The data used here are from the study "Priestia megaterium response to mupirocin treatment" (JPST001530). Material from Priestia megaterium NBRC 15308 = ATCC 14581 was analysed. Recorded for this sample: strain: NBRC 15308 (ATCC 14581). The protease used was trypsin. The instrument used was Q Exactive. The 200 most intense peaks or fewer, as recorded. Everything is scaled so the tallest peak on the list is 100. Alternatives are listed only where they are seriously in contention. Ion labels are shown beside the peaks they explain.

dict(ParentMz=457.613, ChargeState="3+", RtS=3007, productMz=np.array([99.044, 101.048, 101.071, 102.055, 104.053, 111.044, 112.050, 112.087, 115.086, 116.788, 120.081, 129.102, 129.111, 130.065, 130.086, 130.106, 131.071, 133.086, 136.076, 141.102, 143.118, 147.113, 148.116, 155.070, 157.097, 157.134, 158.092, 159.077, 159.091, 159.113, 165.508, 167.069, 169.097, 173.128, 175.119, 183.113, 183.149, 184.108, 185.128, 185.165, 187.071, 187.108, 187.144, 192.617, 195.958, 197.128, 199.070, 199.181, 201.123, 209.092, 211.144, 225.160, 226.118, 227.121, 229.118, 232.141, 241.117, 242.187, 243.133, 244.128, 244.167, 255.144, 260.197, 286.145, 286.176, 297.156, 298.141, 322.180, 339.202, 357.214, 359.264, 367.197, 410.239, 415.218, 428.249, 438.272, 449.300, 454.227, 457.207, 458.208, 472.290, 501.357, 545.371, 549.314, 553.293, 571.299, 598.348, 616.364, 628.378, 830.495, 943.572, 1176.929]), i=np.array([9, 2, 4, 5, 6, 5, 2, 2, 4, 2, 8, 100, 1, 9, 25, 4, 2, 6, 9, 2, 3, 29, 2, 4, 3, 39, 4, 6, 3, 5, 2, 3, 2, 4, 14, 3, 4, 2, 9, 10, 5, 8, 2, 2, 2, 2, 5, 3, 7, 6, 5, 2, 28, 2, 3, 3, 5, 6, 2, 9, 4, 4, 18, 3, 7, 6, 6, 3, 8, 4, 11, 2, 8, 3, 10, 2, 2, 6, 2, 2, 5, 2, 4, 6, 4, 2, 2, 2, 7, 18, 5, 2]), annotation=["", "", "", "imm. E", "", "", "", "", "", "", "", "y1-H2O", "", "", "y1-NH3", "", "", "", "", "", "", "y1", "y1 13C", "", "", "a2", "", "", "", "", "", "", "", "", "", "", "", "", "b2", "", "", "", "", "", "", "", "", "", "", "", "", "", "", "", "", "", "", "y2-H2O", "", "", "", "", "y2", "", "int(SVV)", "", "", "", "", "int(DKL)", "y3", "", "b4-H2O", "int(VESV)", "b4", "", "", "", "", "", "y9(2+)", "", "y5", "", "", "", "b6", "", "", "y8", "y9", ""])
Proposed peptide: LADKLGVESVVIK (near certain)
Modifications: none; Molecular formula: C62H111N15O19; Monoisotopic mass: 1369.8181 Da; Intensity explained: 49%; Bond coverage: 8 of 12; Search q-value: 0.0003; Taxon: Priestia megaterium